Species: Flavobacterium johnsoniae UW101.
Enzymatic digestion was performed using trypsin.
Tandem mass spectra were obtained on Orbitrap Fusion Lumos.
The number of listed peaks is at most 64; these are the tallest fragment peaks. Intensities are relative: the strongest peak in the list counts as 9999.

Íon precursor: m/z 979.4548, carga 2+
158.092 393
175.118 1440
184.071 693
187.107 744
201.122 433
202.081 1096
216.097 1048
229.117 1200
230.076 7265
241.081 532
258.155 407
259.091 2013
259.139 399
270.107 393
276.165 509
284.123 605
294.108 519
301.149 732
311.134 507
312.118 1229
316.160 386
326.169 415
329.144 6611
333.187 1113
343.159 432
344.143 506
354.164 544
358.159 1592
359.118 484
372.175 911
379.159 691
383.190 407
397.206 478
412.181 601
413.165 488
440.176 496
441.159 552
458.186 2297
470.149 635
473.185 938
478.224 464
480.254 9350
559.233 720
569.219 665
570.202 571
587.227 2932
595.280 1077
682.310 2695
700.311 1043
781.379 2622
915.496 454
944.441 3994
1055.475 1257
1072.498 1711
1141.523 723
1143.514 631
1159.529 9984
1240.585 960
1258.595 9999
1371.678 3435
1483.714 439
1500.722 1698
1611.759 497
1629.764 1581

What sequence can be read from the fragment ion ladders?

Precursor record: m/z 979.4548 | charge 2+ | neutral mass 1956.895 Da.

The y series is read from the C-terminus and starts from water plus a proton (19.018):
y1 175.118: +156.100 = R
y2 276.165: +101.047 = T
y3 333.187: +57.022 = G
y4 480.254: +147.067 = F
y5 595.280: +115.026 = D
y6 682.310: +87.030 = S
y7 781.379: +99.069 = V
y8 944.441: +163.062 = Y
y9 1072.498: +128.057 = Q
y10 1159.529: +87.031 = S
y11 1258.595: +99.066 = V
y12 1371.678: +113.083 = L/I
y13 1500.722: +129.044 = E
y14 1629.764: +129.042 = E
MH+ exceeds the last y ion by 328.14, corresponding to unidentified residues

b ladder as read from the N-terminus, with a proton (1.007) as the base:
b2 230.076: +229.069 = a gap that may be D + N (this step gives no order)
b3 329.144: +99.068 = V
b4 458.186: +129.042 = E
b5 587.227: +129.041 = E
b6 700.311: +113.084 = L/I

Together the steps give <229.069>VEELVSQYVSDFGTR, with each open stretch written as its mass. Read L as L or I.

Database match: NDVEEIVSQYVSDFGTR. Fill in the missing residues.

- ND: calculated 229.070, observed 229.069
The peptide's calculated mass is 1956.907 Da.

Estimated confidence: 99%
Ion assignments: 175.12: y1+, 276.17: y2+, 333.19: y3+, 480.25: y4+, 595.28: y5+, 682.31: y6+, 781.38: y7+, 944.44: y8+, 1072.50: y9+, 1159.53: y10+, 1258.60: y11+, 1371.68: y12+, 1500.72: y13+, 1629.76: y14+, 230.08: b2+, 329.14: b3+, 458.19: b4+, 587.23: b5+, 700.31: b6+, 158.09: y1-NH3+, 258.16: y2-H2O+, 259.14: y2-NH3+, 316.16: y3-NH3+, 1055.48: y9-NH3+, 1141.52: y10-H2O+, 1240.59: y11-H2O+, 1611.76: y14-H2O+, 311.13: b3-H2O+, 312.12: b3-NH3+, 440.18: b4-H2O+, 441.16: b4-NH3+, 569.22: b5-H2O+, 570.20: b5-NH3+, 202.08: a2+, 301.15: a3+, 559.23: a5+, 187.11: int. VS, 201.12: int. VE-CO, 216.10: int. SQ, 229.12: int. VE, 241.08: int. EE-H2O, 259.09: int. EE, 344.14: int. DVE, 354.16: int. EEI-H2O, 358.16: int. VEE, 372.18: int. EEI, 379.16: int. SQY, 473.19: int. DVEE, 478.22: int. VSQY